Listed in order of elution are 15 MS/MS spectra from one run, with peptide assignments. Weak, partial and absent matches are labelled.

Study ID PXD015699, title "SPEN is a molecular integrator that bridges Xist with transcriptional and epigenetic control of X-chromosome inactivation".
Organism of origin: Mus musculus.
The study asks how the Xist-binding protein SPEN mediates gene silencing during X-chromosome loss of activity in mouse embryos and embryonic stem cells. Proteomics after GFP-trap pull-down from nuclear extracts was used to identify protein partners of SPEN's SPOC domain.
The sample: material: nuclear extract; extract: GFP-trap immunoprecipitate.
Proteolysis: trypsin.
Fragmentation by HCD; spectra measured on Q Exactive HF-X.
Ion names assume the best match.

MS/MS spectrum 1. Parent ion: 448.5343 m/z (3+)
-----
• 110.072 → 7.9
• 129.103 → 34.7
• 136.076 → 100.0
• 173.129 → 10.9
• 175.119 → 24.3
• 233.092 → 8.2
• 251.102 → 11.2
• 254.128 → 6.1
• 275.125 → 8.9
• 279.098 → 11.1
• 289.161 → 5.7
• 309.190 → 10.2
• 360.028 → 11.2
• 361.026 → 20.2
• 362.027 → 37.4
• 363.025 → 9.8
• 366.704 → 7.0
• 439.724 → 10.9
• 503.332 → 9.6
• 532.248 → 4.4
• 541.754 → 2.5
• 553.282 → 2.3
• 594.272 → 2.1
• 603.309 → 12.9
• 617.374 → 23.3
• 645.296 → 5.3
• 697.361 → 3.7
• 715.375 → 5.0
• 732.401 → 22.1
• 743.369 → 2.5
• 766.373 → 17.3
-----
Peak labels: {"110.072": "immonium H", "136.076": "immonium Y", "175.119": "y1", "275.125": "b2", "289.161": "y2", "532.248": "y4"}
Proposed peptides:
1. HHPYNYQDNR: 0.90

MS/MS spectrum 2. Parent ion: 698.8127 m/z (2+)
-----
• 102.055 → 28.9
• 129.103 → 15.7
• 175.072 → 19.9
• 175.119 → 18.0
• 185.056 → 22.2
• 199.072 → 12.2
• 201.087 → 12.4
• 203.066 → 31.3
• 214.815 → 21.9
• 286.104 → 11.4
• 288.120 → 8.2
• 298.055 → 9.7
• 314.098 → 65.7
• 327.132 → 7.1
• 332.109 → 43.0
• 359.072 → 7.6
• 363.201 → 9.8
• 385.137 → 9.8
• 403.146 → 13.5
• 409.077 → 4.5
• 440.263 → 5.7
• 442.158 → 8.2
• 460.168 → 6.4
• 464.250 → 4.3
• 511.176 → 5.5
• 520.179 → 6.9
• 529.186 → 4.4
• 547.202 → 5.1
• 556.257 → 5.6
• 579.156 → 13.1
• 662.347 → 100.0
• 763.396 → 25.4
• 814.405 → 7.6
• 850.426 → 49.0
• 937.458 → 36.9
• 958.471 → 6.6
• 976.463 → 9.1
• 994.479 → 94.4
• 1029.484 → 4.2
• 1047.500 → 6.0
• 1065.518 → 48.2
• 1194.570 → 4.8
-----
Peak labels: {"102.055": "immonium E", "175.072": "a2", "175.119": "y1", "185.056": "b2-H2O", "201.087": "internal EA", "203.066": "b2", "288.120": "internal SEA", "314.098": "b3-H2O", "332.109": "b3", "363.201": "y3", "385.137": "b4-H2O", "403.146": "b4", "442.158": "b5-H2O", "460.168": "b5", "464.250": "y4", "529.186": "b6-H2O", "547.202": "b6", "662.347": "y6", "763.396": "y7", "850.426": "y8", "937.458": "y9", "976.463": "y10-H2O", "994.479": "y10", "1047.500": "y11-H2O", "1065.518": "y11", "1194.570": "y12"}
Proposed peptides:
1. DSEAGSSTPTTSTR: 0.99

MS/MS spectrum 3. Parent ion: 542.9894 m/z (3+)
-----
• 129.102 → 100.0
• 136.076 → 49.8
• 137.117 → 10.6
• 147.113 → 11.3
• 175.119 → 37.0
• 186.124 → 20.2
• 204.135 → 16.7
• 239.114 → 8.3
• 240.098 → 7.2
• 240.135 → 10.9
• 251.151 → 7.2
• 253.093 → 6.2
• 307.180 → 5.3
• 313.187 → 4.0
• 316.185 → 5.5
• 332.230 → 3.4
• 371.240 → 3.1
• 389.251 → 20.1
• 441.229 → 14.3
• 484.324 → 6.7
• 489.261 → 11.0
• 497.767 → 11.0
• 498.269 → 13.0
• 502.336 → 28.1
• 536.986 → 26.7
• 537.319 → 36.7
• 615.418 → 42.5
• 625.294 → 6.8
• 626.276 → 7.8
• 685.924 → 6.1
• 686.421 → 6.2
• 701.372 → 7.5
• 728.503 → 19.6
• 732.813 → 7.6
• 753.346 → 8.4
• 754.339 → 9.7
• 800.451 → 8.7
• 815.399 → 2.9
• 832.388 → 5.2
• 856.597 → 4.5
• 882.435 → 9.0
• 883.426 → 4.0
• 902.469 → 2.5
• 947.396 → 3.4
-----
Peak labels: {"129.102": "y1-H2O", "147.113": "y1", "186.124": "y2-H2O", "204.135": "y2", "239.114": "b2-H2O", "240.098": "b2-NH3", "332.230": "y3", "371.240": "y4-H2O", "389.251": "y4", "441.229": "b7-H2O^2", "484.324": "y9-NH3^2", "497.767": "b8-H2O^2", "498.269": "b8-H2O^2 isotope", "502.336": "y5", "536.986": "prec-H2O^3", "537.319": "prec-NH3^3", "615.418": "y6", "625.294": "b5-H2O", "626.276": "b5-NH3", "685.924": "y12^2", "686.421": "y12^2 isotope", "728.503": "y7", "753.346": "b6-H2O", "754.339": "b6-NH3", "856.597": "y8", "882.435": "b7-NH3"}
Proposed peptides:
1. QQKEEQKIILGKGK: 0.99

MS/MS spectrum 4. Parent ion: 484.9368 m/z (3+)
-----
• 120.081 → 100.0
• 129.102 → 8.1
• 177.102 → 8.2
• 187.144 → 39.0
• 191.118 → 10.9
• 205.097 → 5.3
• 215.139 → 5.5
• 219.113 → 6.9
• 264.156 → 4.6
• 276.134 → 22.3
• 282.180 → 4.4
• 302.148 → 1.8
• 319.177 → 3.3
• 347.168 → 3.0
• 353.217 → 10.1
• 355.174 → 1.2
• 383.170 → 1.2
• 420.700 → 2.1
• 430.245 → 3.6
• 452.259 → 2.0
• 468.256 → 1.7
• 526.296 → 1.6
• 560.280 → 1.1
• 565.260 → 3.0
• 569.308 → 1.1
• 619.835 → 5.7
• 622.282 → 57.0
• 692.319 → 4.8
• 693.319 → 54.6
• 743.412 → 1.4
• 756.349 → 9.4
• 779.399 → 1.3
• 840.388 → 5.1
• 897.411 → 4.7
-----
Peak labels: {"129.102": "y1-H2O", "187.144": "a2", "215.139": "b2", "430.245": "y3", "569.308": "y10^2", "619.835": "y11^2", "743.412": "y6"}
Proposed peptides:
1. TLTSGHLQGKPWK: 0.90

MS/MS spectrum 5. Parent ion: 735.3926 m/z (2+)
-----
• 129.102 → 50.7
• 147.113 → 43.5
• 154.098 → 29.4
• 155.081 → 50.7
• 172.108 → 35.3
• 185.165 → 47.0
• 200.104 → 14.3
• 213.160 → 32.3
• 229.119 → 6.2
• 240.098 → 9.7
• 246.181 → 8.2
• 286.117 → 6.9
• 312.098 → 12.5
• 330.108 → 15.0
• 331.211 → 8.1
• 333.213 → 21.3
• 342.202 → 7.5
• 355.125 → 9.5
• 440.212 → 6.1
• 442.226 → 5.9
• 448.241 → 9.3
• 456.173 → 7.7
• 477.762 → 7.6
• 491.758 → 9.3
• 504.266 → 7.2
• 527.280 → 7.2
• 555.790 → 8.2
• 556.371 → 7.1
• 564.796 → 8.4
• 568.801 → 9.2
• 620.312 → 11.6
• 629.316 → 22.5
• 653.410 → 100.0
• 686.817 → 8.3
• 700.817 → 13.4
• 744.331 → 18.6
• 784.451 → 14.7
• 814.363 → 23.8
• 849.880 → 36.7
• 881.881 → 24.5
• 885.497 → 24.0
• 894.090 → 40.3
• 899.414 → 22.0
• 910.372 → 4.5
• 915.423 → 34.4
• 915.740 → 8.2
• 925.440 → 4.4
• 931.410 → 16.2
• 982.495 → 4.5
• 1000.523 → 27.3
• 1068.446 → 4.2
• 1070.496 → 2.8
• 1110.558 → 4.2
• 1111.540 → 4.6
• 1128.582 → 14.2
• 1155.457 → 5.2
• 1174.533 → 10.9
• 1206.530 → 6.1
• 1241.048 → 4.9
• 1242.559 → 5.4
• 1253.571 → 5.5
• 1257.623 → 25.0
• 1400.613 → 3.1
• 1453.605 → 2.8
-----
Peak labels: {"185.165": "a2", "213.160": "b2", "331.211": "y3", "342.202": "b3", "491.758": "y9-H2O^2", "555.790": "y10-H2O^2", "564.796": "y10^2", "620.312": "y11-H2O^2", "629.316": "y11^2", "653.410": "y6", "784.451": "y7", "885.497": "y8", "1000.523": "y9", "1128.582": "y10", "1257.623": "y11"}
Proposed peptides:
1. IVEQDTMPPKGVR: 0.99

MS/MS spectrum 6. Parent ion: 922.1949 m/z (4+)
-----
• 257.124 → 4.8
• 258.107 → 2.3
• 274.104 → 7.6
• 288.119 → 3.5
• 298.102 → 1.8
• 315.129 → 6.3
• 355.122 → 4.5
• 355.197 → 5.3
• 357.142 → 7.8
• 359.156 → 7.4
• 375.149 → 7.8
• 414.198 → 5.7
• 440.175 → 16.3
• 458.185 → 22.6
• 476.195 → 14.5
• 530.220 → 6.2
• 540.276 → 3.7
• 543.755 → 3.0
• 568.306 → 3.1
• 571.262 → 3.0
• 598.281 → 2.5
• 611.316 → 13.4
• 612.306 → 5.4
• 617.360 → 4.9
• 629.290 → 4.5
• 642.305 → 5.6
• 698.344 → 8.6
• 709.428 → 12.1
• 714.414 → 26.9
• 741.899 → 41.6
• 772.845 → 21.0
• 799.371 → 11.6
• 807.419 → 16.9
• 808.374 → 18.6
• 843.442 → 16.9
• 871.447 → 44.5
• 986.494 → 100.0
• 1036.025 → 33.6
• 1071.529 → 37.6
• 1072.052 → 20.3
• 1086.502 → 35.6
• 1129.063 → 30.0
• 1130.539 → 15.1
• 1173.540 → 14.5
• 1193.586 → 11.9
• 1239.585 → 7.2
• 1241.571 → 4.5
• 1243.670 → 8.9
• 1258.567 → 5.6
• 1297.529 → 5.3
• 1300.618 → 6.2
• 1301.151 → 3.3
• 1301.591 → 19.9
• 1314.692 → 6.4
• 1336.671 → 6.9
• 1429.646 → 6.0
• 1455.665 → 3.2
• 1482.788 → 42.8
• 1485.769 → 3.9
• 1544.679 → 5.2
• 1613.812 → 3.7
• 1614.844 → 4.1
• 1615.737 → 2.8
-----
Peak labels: {"257.124": "internal QQ", "258.107": "internal EGA", "274.104": "b3", "288.119": "internal EGT", "315.129": "internal QDA", "355.197": "internal PEK", "357.142": "b4-H2O", "359.156": "internal TEGA", "375.149": "b4", "414.198": "internal QDAV", "458.185": "b5-H2O", "476.195": "b5", "540.276": "internal PEKNA", "543.755": "b11^2", "568.306": "internal PPSTGK", "611.316": "internal PEKNAA", "617.360": "y6", "642.305": "b13-H2O^2", "714.414": "y7", "741.899": "y15^2", "772.845": "b15^2", "807.419": "y16^2", "808.374": "b16^2", "871.447": "y18^2", "986.494": "y20^2", "1036.025": "y21^2", "1071.529": "y22^2", "1086.502": "b11", "1129.063": "y23^2", "1173.540": "b12", "1243.670": "y12", "1300.618": "y26^2", "1301.591": "b13", "1314.692": "y13", "1429.646": "b14", "1482.788": "y15", "1544.679": "b15", "1613.812": "y16", "1615.737": "b16"}
Proposed peptides:
1. SEGTTPEKNAASQQDAVTEGAMPAATGKDQPPSTGKK: 0.90

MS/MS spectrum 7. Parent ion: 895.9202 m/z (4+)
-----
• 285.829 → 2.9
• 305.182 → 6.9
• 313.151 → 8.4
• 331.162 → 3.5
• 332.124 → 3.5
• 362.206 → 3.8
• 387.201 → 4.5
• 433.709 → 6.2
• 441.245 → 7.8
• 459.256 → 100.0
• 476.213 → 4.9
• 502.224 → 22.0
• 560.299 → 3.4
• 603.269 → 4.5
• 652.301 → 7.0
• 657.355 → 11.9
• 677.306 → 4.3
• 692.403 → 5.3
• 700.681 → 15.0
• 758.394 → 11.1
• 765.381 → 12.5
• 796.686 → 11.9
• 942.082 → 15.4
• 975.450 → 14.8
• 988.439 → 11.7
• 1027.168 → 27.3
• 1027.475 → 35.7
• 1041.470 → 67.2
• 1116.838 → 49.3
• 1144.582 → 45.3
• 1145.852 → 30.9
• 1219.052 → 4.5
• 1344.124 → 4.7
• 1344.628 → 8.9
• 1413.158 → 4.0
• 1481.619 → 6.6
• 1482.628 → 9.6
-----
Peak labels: {"305.182": "y3", "313.151": "internal PGAS", "362.206": "y4", "387.201": "b3", "441.245": "y5-H2O", "459.256": "y5", "476.213": "b9^2", "502.224": "b4", "560.299": "y6", "603.269": "b5", "657.355": "y7", "700.681": "y21^3", "758.394": "y8", "765.381": "y16^2", "975.450": "b28^3", "1027.168": "y31^3", "1041.470": "b30^3", "1144.582": "y12", "1219.052": "b23^2", "1344.124": "y27^2", "1344.628": "y27^2 isotope", "1481.619": "b14", "1482.628": "b14 isotope"}
Proposed peptides:
1. TERDTPGHGSGWAETPRTDRGGDSIGETPTPGASK: 0.90

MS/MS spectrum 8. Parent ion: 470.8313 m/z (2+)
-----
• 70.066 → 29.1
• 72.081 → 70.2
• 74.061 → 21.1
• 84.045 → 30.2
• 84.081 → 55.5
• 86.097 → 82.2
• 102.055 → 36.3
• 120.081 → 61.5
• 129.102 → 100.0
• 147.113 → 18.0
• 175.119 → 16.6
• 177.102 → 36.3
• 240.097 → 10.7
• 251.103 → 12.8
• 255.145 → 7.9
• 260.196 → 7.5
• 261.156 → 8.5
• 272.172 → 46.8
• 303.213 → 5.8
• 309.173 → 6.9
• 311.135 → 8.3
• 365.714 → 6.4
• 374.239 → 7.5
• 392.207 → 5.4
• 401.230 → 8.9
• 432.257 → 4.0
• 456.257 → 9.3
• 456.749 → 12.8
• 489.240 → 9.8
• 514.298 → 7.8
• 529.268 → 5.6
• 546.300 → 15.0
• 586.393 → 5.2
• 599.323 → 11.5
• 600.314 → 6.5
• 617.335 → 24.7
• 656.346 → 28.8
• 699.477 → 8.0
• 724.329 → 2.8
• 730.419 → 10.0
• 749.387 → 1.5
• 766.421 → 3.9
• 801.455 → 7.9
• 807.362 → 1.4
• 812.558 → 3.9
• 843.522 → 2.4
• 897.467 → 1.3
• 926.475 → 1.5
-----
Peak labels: {"72.081": "immonium V", "84.081": "immonium K-NH3", "86.097": "immonium L/I", "129.102": "y1-H2O", "147.113": "y1", "261.156": "y2", "374.239": "y3", "586.393": "y5", "699.477": "y6", "812.558": "y7"}
Proposed peptides:
1. KLILVLNK: 0.99
Likely interfering peptide: GFKFDETEQALANERK (4+), giving y2 303.213, y3 432.257, y4 546.300, y5 617.335, b6 724.329, y6 730.419, y7 801.455

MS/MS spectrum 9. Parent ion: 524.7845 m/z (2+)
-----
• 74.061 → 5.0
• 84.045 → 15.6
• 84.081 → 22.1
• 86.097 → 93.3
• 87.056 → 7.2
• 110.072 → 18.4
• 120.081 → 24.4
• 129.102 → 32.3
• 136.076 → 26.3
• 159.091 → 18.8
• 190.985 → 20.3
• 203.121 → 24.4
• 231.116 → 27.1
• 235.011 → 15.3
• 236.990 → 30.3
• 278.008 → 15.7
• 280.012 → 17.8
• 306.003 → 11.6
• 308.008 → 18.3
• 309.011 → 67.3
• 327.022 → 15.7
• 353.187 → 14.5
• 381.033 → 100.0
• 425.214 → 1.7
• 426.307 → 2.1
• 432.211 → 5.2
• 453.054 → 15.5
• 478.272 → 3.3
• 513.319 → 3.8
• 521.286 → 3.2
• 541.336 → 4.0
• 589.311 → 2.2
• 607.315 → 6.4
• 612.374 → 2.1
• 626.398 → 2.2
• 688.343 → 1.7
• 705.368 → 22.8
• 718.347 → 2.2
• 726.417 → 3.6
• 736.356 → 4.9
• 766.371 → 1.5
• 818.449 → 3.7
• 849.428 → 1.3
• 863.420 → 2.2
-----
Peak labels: {"86.097": "immonium L/I", "120.081": "immonium F", "203.121": "a2", "231.116": "b2", "353.187": "y7^2", "521.286": "y5", "688.343": "y7-NH3", "705.368": "y7", "818.449": "y8"}
Proposed peptides:
1. VMLPSGAAFR: 0.90
Likely interfering peptide: KLLADANLEEVTMK (3+), giving b4 426.307, y4 478.272, b5 541.336, y5 607.315, b6 612.374, b7 726.417, y6 736.356

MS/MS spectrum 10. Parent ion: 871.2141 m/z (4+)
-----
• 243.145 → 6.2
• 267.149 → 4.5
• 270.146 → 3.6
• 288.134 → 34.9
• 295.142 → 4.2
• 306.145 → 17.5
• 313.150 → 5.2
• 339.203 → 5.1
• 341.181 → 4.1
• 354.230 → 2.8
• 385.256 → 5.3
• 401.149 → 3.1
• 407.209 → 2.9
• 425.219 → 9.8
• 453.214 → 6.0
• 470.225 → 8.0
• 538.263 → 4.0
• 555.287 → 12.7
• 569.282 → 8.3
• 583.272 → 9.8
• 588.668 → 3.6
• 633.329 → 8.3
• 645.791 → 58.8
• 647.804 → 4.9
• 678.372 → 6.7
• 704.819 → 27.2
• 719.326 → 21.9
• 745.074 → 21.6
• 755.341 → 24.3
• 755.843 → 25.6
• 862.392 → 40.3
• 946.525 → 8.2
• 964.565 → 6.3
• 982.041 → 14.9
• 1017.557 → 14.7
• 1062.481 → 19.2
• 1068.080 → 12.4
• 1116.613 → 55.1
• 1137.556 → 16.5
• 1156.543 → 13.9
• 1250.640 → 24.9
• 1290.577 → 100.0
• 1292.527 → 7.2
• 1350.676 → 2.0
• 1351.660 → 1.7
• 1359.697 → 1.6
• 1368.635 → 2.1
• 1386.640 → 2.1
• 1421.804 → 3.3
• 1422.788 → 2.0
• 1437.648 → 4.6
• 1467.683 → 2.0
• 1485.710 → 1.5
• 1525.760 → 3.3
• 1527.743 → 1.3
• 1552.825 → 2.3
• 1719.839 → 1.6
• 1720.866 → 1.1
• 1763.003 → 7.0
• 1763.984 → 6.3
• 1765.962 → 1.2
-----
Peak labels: {"243.145": "b2", "270.146": "internal PTA", "295.142": "internal PSQ-H2O", "313.150": "internal PSQ", "339.203": "internal QPL", "341.181": "internal PTAA", "354.230": "y6^2", "385.256": "y3", "470.225": "internal PTAAE", "538.263": "b5-NH3", "555.287": "b5", "569.282": "b10^2", "583.272": "internal PLQED", "946.525": "y16^2", "964.565": "y8", "982.041": "y17^2", "1017.557": "y18^2", "1068.080": "y19^2", "1116.613": "y20^2", "1137.556": "b10", "1250.640": "b11", "1350.676": "y24-NH3^2", "1421.804": "y12", "1552.825": "y13", "1719.839": "b16", "1763.003": "y15"}
Proposed peptides:
1. NKPSQPLQEDLPTAAEPLMEVTKQEPPKPLR: 0.90
Likely interfering peptide: GTFFPMGDEGASSQVGR (2+), giving b3 306.145, b4 453.214, y6 633.329, y11 1062.481, y13 1290.577, y14 1437.648

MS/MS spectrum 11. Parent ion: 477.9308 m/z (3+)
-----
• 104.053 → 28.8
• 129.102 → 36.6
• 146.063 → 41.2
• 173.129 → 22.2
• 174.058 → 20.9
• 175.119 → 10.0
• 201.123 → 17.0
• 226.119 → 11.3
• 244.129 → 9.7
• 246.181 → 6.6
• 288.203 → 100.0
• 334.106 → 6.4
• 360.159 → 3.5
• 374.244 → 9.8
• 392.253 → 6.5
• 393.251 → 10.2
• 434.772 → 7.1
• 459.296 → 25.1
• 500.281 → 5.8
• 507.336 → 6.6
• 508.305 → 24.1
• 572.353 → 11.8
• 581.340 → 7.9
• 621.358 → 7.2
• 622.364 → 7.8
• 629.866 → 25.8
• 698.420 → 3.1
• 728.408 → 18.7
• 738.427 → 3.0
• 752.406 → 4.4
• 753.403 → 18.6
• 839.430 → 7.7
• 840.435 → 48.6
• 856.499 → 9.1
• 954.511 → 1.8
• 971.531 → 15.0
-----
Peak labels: {"104.053": "immonium M", "146.063": "a1", "174.058": "b1", "175.119": "y1", "244.129": "internal DK", "288.203": "y2", "434.772": "y7^2", "500.281": "y4", "508.305": "y8^2", "572.353": "y9^2", "621.358": "y10-NH3^2", "629.866": "y10^2", "738.427": "y6-NH3"}
Proposed peptides:
1. [+42.0106]-MDKFLVRPDLR: 0.99

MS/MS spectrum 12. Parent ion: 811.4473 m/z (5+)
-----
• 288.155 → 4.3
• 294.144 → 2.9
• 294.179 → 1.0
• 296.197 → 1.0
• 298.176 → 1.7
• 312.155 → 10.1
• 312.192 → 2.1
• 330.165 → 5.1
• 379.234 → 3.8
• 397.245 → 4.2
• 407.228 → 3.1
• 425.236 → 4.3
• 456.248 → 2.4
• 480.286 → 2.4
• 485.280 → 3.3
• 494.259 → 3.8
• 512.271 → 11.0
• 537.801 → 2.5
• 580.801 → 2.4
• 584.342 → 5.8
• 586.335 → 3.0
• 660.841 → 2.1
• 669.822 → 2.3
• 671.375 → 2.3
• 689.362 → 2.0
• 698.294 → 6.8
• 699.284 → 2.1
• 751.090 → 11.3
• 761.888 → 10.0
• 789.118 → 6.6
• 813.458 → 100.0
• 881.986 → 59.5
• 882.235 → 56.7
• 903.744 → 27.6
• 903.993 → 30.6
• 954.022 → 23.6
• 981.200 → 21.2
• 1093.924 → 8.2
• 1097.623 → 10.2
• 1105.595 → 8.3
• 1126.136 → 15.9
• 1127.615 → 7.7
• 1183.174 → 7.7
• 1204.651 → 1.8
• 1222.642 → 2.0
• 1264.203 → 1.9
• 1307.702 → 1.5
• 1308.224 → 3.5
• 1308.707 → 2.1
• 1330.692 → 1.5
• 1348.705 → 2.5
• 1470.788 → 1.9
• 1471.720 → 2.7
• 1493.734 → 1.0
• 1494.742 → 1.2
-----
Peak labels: {"312.155": "b3-H2O", "330.165": "b3", "425.236": "b4-H2O", "480.286": "y8^2", "512.271": "b5-H2O", "537.801": "y9^2", "751.090": "y20^3", "1097.623": "y19^2", "1105.595": "b23-H2O^2", "1126.136": "y20^2", "1264.203": "y22^2", "1307.702": "y23^2", "1308.707": "y37^3", "1470.788": "y27^2"}
Proposed peptides:
1. ELSLSPITGSKPSAASYLGPVATKRPLQEDRFLPAEVK: 0.60

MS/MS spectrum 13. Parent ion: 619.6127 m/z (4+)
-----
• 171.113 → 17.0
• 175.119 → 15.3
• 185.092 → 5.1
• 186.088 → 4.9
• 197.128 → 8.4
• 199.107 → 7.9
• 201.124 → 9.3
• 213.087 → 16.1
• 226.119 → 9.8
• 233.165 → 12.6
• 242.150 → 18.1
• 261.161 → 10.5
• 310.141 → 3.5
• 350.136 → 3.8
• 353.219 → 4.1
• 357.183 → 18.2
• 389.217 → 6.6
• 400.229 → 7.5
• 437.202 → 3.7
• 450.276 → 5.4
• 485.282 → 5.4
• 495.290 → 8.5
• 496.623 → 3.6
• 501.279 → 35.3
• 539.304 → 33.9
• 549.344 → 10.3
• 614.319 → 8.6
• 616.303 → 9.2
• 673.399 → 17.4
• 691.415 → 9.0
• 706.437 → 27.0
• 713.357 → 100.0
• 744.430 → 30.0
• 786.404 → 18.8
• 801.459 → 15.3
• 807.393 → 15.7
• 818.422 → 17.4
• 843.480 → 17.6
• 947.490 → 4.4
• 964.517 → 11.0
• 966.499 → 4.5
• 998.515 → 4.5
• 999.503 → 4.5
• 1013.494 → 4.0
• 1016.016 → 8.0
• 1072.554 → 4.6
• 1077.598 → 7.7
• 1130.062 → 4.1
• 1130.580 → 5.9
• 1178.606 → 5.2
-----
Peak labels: {"171.113": "b2", "175.119": "y1", "226.119": "internal GAP", "242.150": "b3", "353.219": "internal VGPV", "495.290": "b6", "496.623": "y14^3", "539.304": "y10^2", "549.344": "internal PVGPVV", "673.399": "b8-H2O", "691.415": "b8", "744.430": "y14^2", "843.480": "y16^2", "1077.598": "y10"}
Proposed peptides:
1. VAAPVGPVVPTPTVLPMGAPVPRPR: 0.90
Likely interfering peptide: LQFLAGQTWVPDTPQR (3+), giving b3 389.217, y3 400.229, y4 501.279, y5 616.303, y6 713.357

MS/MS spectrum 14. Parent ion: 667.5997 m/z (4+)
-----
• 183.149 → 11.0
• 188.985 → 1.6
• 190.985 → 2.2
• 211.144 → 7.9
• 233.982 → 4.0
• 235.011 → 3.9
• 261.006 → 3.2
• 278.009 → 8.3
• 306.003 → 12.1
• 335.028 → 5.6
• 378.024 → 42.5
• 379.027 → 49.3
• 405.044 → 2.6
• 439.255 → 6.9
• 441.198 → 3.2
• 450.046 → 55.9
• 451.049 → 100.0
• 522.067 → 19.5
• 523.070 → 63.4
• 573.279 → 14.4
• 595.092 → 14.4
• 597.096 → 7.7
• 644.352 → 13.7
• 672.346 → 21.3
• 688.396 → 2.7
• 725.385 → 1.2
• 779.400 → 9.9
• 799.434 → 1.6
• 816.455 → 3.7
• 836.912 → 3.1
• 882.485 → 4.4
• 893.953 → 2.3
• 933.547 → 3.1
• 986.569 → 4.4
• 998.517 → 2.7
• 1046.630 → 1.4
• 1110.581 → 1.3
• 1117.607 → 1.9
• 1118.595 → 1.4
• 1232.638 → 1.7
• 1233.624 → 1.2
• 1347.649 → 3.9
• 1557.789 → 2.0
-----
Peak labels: {"573.279": "b5", "644.352": "a6", "672.346": "b6", "688.396": "y6", "779.400": "y14^2", "799.434": "y7-NH3", "816.455": "y7", "836.912": "y15^2", "882.485": "b8", "986.569": "y9", "998.517": "y18^2", "1110.581": "b10", "1117.607": "y10", "1232.638": "y11", "1347.649": "y12", "1557.789": "y14"}
Proposed peptides:
1. RFPDGVPLLDPIDDMGIQDQGLKK: 0.90

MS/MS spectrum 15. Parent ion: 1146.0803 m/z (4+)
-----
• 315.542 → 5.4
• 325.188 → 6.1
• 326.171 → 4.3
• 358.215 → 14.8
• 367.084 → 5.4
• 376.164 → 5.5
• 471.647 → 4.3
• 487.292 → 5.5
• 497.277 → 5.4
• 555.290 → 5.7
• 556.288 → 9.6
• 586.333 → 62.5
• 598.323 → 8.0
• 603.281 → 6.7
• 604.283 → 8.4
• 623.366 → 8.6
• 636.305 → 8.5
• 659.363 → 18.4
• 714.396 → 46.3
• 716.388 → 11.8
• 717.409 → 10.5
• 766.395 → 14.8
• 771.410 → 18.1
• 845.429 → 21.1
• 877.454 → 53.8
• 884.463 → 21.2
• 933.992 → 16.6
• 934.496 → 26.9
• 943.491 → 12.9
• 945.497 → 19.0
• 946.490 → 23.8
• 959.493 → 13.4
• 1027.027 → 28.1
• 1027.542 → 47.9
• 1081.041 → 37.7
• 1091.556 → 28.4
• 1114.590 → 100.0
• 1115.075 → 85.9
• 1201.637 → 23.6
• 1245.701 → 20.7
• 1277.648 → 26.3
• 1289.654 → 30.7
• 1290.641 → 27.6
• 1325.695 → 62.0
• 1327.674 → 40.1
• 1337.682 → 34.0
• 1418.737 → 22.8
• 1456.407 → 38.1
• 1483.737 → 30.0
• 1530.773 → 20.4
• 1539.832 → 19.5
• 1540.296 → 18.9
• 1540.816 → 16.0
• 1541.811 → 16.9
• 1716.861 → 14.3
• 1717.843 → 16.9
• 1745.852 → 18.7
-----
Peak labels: {"326.171": "internal LPD", "555.290": "b5-H2O", "636.305": "internal PFLYD", "659.363": "y5", "771.410": "y13^2", "877.454": "y15^2", "884.463": "y7-H2O", "933.992": "y16^2", "934.496": "y16^2 isotope", "959.493": "y8", "1027.027": "y17^2", "1115.075": "b19^2", "1277.648": "b11-H2O", "1325.695": "y23^2", "1418.737": "y24^2", "1530.773": "y26-H2O^2", "1541.811": "y13", "1745.852": "b15"}
Proposed peptides:
1. NTPFLYDLVMTHALEWPSLTAQWLPDVTRPEGKDFSIHR: 0.60